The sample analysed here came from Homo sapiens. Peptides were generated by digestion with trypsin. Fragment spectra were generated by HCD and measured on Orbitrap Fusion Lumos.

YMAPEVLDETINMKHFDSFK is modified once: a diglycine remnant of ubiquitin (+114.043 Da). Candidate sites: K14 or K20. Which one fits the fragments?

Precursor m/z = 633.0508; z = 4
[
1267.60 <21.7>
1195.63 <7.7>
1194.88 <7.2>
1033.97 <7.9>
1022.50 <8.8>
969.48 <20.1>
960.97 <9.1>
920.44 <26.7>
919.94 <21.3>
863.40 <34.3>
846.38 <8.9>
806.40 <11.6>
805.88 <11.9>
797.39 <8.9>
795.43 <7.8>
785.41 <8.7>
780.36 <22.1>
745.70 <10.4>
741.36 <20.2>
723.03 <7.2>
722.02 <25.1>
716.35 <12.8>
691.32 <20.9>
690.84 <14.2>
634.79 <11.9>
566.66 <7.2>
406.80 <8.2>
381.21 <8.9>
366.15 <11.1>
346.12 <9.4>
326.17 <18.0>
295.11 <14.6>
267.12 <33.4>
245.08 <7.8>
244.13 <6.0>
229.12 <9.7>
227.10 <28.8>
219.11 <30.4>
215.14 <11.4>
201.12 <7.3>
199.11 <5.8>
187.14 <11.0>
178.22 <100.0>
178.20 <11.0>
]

It sits on K14: YMAPEVLDETINMK(gg)HFDSFK. A fit to y3 at 381.21 and y6 at 780.36 is obtained with K14 and not with K20.

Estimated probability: 99%
Assigned peaks: {"863.40": "y13++", "267.12": "a2", "227.10": "int. PE", "920.44": "y14++ M+1", "722.02": "y17+++", "780.36": "y6", "1267.60": "y9", "919.94": "y14++", "691.32": "b6", "741.36": "y11++", "969.48": "y15++", "326.17": "int. PEV", "295.11": "b2", "690.84": "y10++", "805.88": "y12++", "215.14": "int. TI", "366.15": "b3", "187.14": "int. TI-CO", "745.70": "y18+++", "229.12": "int. EV", "346.12": "int. DET", "960.97": "y15-NH3++", "381.21": "y3", "1022.50": "y7", "245.08": "int. DE", "201.12": "int. EV-CO", "199.11": "int. PE-CO"}